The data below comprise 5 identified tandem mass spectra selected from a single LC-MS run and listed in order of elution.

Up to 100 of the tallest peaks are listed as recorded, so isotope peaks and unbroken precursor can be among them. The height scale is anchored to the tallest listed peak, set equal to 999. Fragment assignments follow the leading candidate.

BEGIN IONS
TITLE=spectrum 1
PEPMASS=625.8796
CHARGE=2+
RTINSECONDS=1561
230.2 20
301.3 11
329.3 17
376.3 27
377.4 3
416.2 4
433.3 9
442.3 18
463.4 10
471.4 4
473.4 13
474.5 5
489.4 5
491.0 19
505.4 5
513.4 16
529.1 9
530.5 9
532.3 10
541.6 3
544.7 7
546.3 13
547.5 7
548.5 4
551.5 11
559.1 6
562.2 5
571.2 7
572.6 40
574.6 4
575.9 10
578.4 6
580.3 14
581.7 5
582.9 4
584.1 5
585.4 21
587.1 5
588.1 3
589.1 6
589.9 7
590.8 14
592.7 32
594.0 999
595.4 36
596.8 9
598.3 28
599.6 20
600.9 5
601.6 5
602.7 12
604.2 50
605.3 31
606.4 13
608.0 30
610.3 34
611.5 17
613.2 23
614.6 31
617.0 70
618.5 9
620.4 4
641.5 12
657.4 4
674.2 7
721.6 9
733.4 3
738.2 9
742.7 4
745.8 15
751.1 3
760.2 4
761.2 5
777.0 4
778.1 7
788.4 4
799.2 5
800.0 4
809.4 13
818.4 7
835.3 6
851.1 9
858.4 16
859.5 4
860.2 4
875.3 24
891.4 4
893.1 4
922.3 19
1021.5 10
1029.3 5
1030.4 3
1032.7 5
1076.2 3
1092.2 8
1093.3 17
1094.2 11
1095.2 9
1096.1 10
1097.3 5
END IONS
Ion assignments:
* 376.3 = y1+
* 377.4 = y1+ iso1
* 610.3 = y3+
* 617.0 = precursor-H2O++
* 875.3 = b6+
Match: (+229.16)-VLAQM(+15.99)SK(+229.16) (prob. 90%)
Chemical formula: C49[13C]8H101N11[15N]2O15S | Bonds covered: 2 of 6

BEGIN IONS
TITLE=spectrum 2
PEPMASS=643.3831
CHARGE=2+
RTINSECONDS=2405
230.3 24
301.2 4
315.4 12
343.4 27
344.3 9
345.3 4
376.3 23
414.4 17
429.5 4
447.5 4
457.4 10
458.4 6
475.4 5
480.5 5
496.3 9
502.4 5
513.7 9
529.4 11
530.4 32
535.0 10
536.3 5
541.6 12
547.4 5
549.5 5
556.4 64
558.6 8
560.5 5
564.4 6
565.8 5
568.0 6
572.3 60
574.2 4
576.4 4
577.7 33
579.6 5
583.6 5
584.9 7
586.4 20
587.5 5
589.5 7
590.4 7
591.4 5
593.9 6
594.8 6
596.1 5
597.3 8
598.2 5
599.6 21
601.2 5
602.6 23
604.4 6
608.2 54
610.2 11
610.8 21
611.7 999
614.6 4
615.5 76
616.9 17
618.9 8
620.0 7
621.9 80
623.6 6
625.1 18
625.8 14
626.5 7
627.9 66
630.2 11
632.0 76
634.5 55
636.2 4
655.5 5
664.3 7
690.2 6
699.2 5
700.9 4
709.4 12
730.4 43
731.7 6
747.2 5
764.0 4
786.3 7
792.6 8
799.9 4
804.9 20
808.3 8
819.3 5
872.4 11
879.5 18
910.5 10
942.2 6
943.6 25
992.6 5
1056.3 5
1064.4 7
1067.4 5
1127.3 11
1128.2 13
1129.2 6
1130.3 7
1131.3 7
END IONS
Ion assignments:
* 343.4 = b1+
* 376.3 = y1+
* 634.5 = precursor-H2O++
* 943.6 = y6+
Match: (+229.16)-IAYSM(+15.99)VK(+229.16) (prob. 90%)
Chemical formula: C53[13C]8H102N10[15N]2O15S | Bonds covered: 2 of 6

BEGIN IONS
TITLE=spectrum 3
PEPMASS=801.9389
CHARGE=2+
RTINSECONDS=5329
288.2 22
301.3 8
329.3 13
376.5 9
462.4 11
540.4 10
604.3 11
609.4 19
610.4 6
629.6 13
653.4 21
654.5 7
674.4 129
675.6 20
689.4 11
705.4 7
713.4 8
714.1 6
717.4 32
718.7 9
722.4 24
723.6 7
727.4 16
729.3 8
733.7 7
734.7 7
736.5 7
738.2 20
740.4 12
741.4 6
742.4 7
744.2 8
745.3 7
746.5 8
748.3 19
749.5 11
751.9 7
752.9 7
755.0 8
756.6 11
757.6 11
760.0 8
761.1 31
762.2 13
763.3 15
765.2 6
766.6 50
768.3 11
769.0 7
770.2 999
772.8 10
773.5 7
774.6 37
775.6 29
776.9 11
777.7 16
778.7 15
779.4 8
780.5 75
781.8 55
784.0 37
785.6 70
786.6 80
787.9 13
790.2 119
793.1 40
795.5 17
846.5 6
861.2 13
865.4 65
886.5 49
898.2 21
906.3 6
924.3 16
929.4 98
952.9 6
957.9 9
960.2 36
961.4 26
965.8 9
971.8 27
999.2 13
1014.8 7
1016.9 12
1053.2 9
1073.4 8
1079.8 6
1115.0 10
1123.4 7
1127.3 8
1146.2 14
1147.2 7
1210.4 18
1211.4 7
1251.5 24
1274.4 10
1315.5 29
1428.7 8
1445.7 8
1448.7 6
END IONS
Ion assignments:
* 288.2 = y2+
* 674.4 = y6+
* 675.6 = y6+ iso1
* 717.4 = b4+
* 786.6 = a5+
* 793.1 = precursor-H2O++
* 886.5 = y8+
* 929.4 = b6+
Match: (+229.16)-VM(+15.99)QLPDSGLEIR (prob. 90%)
Chemical formula: C66[13C]4H120N17[15N]O22S | Bonds covered: 3 of 11

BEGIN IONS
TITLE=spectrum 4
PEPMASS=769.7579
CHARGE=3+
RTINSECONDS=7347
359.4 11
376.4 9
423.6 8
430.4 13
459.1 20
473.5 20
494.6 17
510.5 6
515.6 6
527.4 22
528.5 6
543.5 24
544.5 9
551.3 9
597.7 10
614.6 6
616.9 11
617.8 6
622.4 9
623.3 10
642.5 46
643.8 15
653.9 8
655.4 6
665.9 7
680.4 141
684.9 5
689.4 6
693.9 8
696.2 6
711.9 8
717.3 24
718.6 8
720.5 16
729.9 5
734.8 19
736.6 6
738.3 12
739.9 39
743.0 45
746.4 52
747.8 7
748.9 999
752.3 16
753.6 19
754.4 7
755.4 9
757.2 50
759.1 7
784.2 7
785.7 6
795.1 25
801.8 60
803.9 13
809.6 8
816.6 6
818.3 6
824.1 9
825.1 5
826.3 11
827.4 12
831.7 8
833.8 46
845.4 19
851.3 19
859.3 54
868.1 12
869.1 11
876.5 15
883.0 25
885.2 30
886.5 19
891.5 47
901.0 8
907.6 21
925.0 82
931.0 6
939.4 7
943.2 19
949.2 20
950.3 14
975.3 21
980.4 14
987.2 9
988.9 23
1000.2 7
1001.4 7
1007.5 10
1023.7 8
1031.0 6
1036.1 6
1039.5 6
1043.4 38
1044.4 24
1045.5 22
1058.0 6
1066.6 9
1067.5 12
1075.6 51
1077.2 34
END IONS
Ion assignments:
* 527.4 = y5+
* 528.5 = y5+ iso1
* 543.5 = b3+
* 544.5 = b3+ iso1
* 642.5 = b4+
* 680.4 = b8++
* 833.8 = y12++
* 975.3 = y15++
Match: (+229.16)-EALVPFK(+229.16)DFM(+15.99)QPPASR (prob. 99%)
Chemical formula: C100[13C]8H169N23[15N]2O28S | Bonds covered: 5 of 15

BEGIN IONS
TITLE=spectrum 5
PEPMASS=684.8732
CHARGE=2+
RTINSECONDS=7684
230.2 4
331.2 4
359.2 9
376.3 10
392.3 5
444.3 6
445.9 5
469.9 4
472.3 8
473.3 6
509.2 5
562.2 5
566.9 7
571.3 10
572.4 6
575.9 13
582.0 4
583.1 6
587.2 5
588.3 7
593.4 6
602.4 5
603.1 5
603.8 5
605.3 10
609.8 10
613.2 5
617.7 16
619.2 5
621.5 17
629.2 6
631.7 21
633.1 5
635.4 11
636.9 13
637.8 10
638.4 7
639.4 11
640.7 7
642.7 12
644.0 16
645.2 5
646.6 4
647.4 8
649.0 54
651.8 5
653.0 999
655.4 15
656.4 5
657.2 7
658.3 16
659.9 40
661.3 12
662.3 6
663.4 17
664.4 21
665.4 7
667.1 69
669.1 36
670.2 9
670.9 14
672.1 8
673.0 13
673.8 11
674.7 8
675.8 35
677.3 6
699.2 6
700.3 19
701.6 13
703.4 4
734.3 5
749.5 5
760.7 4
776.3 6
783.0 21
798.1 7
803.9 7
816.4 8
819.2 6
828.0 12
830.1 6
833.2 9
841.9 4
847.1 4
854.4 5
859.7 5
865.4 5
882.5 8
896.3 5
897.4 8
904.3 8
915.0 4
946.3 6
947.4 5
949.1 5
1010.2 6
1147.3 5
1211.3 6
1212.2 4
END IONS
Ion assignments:
* 675.8 = precursor-H2O++
Match: (+229.16)-EIVEM(+15.99)LFSR (prob. 90%)
Chemical formula: C58[13C]4H102N13[15N]O18S | Bonds covered: 0 of 8

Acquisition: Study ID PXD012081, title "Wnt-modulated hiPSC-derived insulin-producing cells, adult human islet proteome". Sample source (organism): Homo sapiens. Conditions of this sample: run type: fraction series; material: hiPSC-derived pancreatic endocrine cells and adult pancreatic islets (mixed in TMT pool); extract: basic pH reversed-phase peptide fraction. Digest: trypsin. Acquired on Orbitrap Fusion with CID. Expect fragment mass errors of up to 0.5 m/z.